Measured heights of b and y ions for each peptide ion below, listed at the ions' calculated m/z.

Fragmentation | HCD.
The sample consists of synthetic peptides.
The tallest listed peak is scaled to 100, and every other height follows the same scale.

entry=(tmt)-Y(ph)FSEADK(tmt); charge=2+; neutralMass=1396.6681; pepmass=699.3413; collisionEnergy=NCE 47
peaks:
376.276 | 100% [y1]
473.200 | 85% [b1]
491.303 | 14% [y2]
562.340 | 18% [y3]
620.268 | 22% [b2]
691.382 | 8% [y4]
707.300 | 9% [b3]
778.414 | 8% [y5]
836.343 | 16% [b4]
907.380 | 5% [b5]
925.483 | 6% [y6]
1022.407 | 9% [b6]

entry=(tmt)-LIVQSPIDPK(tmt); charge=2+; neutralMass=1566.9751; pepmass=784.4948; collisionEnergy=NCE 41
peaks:
343.254 | 51% [b1]
376.276 | 14% [y1]
456.338 | 40% [b2]
473.328 | 100% [y2]
555.407 | 19% [b3]
588.355 | 3% [y3]
683.465 | 12% [b4]
770.497 | 5% [b5]
798.492 | 3% [y5]
1095.661 | 3% [b8]

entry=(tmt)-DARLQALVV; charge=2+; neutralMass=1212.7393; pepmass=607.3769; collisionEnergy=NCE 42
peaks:
118.086 | 11% [y1]
217.155 | 19% [y2]
343.213 | 15% [b4^2]
345.197 | 45% [b1]
407.243 | 64% [b5^2]
416.234 | 9% [b2]
442.761 | 100% [b6^2]
499.303 | 97% [b7^2]
548.837 | 19% [b8^2]
642.419 | 17% [y6]
685.419 | 12% [b4]
813.478 | 11% [b5]
869.557 | 83% [y8]
884.515 | 19% [b6]
997.599 | 16% [b7]

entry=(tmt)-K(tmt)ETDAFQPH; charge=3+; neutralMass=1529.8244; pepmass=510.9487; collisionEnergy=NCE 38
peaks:
156.077 | 51% [y1]
253.130 | 43% [y2]
294.218 | 2% [b1^2]
358.739 | 6% [b2^2]
409.263 | 3% [b3^2]
466.776 | 100% [b4^2]
502.295 | 94% [b5^2]
575.829 | 50% [b6^2]
587.428 | 1% [b1]
639.858 | 24% [b7^2]
932.545 | 4% [b4]
1003.582 | 4% [b5]
1150.651 | 3% [b6]

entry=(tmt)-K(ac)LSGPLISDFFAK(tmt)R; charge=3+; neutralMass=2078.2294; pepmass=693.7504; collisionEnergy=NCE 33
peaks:
175.119 | 10% [y1]
302.211 | 1% [y3^2]
329.210 | 1% [b4^2]
375.745 | 2% [y4^2]
377.737 | 7% [b5^2]
400.276 | 21% [b1]
434.279 | 4% [b6^2]
449.279 | 100% [y5^2]
490.821 | 6% [b7^2]
506.793 | 3% [y6^2]
513.360 | 10% [b2]
534.337 | 1% [b8^2]
550.309 | 3% [y7^2]
600.392 | 5% [b3]
603.414 | 2% [y3]
606.851 | 2% [y8^2]
657.413 | 9% [b4]
665.384 | 1% [b10^2]
711.919 | 4% [y10^2]
740.430 | 7% [y11^2]
750.482 | 2% [y4]
783.946 | 10% [y12^2]
840.488 | 12% [y13^2]
867.550 | 8% [b6]
953.066 | 6% [b13^2]
980.634 | 2% [b7]
1012.578 | 1% [y6]
1099.610 | 3% [y7]
1182.693 | 10% [b9]

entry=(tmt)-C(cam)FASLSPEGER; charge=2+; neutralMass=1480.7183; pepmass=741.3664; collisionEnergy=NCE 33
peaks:
175.119 | 100% [y1]
361.183 | 56% [y3]
390.201 | 49% [b1]
537.269 | 20% [b2]
587.278 | 19% [y5]
608.306 | 26% [b3]
674.310 | 11% [y6]
695.338 | 31% [b4]
787.394 | 8% [y7]
808.422 | 32% [b5]
874.427 | 24% [y8]
895.455 | 58% [b6]
945.464 | 20% [y9]
1092.532 | 28% [y10]
1121.550 | 16% [b8]
1178.571 | 4% [b9]
1307.614 | 12% [b10]

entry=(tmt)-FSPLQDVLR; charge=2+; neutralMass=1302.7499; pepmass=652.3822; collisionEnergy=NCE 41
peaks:
175.119 | 100% [y1]
288.203 | 13% [y2]
377.239 | 45% [b1]
387.271 | 97% [y3]
420.751 | 2% [y7^2]
464.271 | 67% [b2]
502.298 | 11% [y4]
561.323 | 3% [b3]
630.357 | 8% [y5]
674.407 | 41% [b4]
743.441 | 5% [y6]
802.466 | 13% [b5]
840.494 | 39% [y7]
917.493 | 96% [b6]
927.526 | 35% [y8]
1016.561 | 13% [b7]

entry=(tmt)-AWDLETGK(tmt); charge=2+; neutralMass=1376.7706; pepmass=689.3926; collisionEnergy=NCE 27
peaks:
301.207 | 58% [b1]
376.276 | 9% [y1]
433.297 | 20% [y2]
487.287 | 20% [b2]
534.345 | 39% [y3]
602.314 | 100% [b3]
663.387 | 22% [y4]
715.398 | 17% [b4]
776.472 | 68% [y5]
844.440 | 21% [b5]
891.498 | 15% [y6]
945.488 | 6% [b6]
1002.509 | 3% [b7]
1077.578 | 21% [y7]

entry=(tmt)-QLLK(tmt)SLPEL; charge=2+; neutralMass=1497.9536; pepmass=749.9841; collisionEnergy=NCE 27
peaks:
358.197 | 20% [y3]
471.331 | 11% [b4^2]
514.847 | 11% [b5^2]
571.389 | 100% [b6^2]
584.397 | 4% [b3]
619.915 | 3% [b7^2]
684.437 | 30% [b8^2]
915.571 | 3% [y6]
941.655 | 1% [b4]
1028.655 | 4% [y7]
1141.771 | 12% [b6]

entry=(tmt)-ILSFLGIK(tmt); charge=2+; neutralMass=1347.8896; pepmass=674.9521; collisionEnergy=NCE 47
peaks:
343.254 | 100% [b1]
376.276 | 66% [y1]
456.338 | 41% [b2]
489.360 | 13% [y2]
543.370 | 45% [b3]
546.381 | 34% [y3]
659.465 | 14% [y4]
690.439 | 18% [b4]
803.523 | 8% [b5]
806.534 | 5% [y5]
860.544 | 12% [b6]
893.566 | 7% [y6]
973.628 | 1% [b7]
1006.650 | 5% [y7]